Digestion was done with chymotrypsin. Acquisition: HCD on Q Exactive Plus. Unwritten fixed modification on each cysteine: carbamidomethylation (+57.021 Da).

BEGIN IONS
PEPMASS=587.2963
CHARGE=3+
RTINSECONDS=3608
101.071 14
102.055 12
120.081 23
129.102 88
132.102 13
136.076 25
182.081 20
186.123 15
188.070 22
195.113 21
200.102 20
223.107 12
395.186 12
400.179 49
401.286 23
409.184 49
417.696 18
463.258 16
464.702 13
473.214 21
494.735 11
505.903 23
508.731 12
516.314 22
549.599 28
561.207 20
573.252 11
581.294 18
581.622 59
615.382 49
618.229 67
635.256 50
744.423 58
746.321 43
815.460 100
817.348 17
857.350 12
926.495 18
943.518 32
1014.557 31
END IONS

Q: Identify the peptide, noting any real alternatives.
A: RDECGKAQAEVDRLL (prob. 99%)

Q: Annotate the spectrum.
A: 101.07 is immonium Q, 102.06 is immonium E, 132.10 is y1, 186.12 is internal GK, 200.10 is internal AQ, 400.18 is b7-18^2+, 401.29 is y3, 409.18 is b7^2+, 463.26 is y8-18^2+, 464.70 is b8-17^2+, 473.21 is b8^2+, 508.73 is b9^2+, 516.31 is y4, 561.21 is b4, 573.25 is b10^2+, 581.29 is prec-18^3+, 581.62 is prec-17^3+, 615.38 is y5, 618.23 is b5, 744.42 is y6, 746.32 is b6, 815.46 is y7, 926.50 is y8-17, 943.52 is y8, 1014.56 is y9

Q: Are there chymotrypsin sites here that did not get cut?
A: Yes; the enzyme missed 1, after L14.

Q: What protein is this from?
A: ERC protein 2 (ERC2, O15083), residues 716 to 730.